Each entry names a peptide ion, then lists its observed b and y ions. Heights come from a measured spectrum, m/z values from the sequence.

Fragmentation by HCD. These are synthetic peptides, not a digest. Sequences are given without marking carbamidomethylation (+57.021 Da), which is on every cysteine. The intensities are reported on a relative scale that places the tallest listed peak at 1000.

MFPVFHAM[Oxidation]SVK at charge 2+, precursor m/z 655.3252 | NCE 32
147.113: 120 <y1>
246.181: 30 <y2>
279.116: 160 <b2>
333.213: 30 <y3>
344.676: 30 <y6²⁺>
376.169: 50 <b3>
418.210: 150 <y7²⁺>
467.744: 80 <y8²⁺>
475.237: 20 <b4>
480.249: 40 <y4>
516.271: 1000 <y9²⁺>
551.286: 140 <y5>
589.805: 80 <y10²⁺>
688.345: 200 <y6>
835.413: 420 <y7>
934.482: 90 <y8>
1031.534: 350 <y9>

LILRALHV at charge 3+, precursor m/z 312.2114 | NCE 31
118.086: 143 <y1>
227.175: 66 <b2>
255.145: 406 <y2>
284.202: 22 <b5²⁺>
354.729: 220 <y6²⁺>
368.229: 22 <y3>
411.271: 165 <y7²⁺>
439.266: 44 <y4>
496.361: 22 <b4>
567.398: 1000 <b5>
595.367: 110 <y5>
680.482: 11 <b6>
708.452: 220 <y6>

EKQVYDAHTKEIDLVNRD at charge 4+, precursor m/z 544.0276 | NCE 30
134.045: 118 <y1>
252.132: 66 <y4²⁺>
258.145: 66 <b2>
290.146: 39 <y2>
308.674: 39 <y5²⁺>
386.203: 92 <b3>
404.189: 895 <y3>
447.237: 105 <y11³⁺>
470.916: 316 <y12³⁺>
485.272: 39 <b4>
503.257: 1000 <y4>
509.258: 237 <y13³⁺>
519.923: 105 <b13³⁺>
551.299: 39 <y9²⁺>
557.618: 39 <b14³⁺>
563.613: 118 <y14³⁺>
596.636: 132 <y15³⁺>
601.822: 237 <y10²⁺>
616.341: 553 <y5>
639.322: 66 <y16³⁺>
648.335: 26 <b5>
665.325: 53 <b11²⁺>
670.352: 145 <y11²⁺>
705.870: 79 <y12²⁺>
731.368: 329 <y6>
763.362: 158 <b6>
779.381: 92 <b13²⁺>
835.923: 53 <b14²⁺>
844.452: 66 <y7>
844.916: 132 <y14²⁺>
894.450: 26 <y15²⁺>
973.495: 53 <y8>
1101.590: 13 <y9>

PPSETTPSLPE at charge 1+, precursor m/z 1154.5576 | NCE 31
245.113: 430 <y2>
282.145: 130 <b3>
358.197: 90 <y3>
411.187: 610 <b4>
512.235: 370 <b5>
542.282: 200 <y5>
613.283: 970 <b6>
643.330: 80 <y6>
710.336: 90 <b7>
797.368: 350 <b8>
910.452: 1000 <b9>

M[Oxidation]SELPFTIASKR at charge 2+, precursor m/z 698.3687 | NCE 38
175.119: 120 <y1>
235.075: 480 <b2>
303.214: 20 <y2>
364.117: 470 <b3>
390.246: 40 <y3>
460.272: 60 <y8²⁺>
461.283: 80 <y4>
477.201: 20 <b4>
574.367: 60 <y5>
675.415: 110 <y6>
822.483: 90 <y7>
919.536: 1000 <y8>
1032.620: 140 <y9>
1161.663: 50 <y10>
1248.695: 40 <y11>

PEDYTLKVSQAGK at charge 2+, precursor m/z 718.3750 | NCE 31
147.113: 210 <y1>
204.134: 440 <y2>
227.103: 450 <b2>
275.171: 370 <y3>
342.130: 1000 <b3>
403.230: 100 <y4>
466.282: 50 <y9²⁺>
490.262: 520 <y5>
505.193: 260 <b4>
547.814: 170 <y10²⁺>
589.330: 530 <y6>
605.327: 470 <y11²⁺>
606.241: 230 <b5>
669.849: 420 <y12²⁺>
717.425: 620 <y7>
719.325: 190 <b6>
830.509: 430 <y8>
847.420: 90 <b7>
931.557: 560 <y9>
946.488: 190 <b8>
1033.520: 50 <b9>
1094.620: 280 <y10>
1161.579: 60 <b10>
1209.647: 530 <y11>
1232.616: 110 <b11>
1289.637: 60 <b12>
1338.690: 140 <y12>